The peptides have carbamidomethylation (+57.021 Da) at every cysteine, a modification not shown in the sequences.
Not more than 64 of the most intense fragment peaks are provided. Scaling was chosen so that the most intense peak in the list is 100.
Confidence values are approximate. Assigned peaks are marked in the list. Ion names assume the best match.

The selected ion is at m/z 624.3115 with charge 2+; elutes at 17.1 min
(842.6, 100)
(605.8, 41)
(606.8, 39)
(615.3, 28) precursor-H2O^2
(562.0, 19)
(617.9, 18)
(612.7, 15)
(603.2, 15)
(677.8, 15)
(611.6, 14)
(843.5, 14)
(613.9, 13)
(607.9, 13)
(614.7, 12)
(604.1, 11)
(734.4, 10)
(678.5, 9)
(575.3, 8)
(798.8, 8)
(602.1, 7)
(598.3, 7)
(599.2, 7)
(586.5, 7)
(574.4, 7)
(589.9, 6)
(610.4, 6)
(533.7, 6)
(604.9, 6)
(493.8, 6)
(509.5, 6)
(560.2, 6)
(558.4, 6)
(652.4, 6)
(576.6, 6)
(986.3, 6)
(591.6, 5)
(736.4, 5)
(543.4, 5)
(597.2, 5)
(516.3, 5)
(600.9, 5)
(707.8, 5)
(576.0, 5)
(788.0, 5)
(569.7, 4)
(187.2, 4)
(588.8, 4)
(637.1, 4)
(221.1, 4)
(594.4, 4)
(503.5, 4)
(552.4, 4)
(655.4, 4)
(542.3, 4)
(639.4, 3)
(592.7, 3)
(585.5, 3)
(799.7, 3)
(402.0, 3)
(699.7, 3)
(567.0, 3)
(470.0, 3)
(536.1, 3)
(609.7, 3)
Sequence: (+43.01)-GDCALKDARAK - very low, 35%

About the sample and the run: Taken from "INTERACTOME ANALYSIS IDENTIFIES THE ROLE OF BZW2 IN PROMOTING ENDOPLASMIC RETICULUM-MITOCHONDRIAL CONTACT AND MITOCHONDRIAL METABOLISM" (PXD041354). Sample organism: Homo sapiens. Sample details: strain: HEK293; material: cells; genotype: stable BZW2 expression; extract: anti-FLAG immunoprecipitation. Protease: trypsin. Setup: Orbitrap Fusion, CID. Low-resolution MS/MS; allow 0.5 m/z on fragment masses.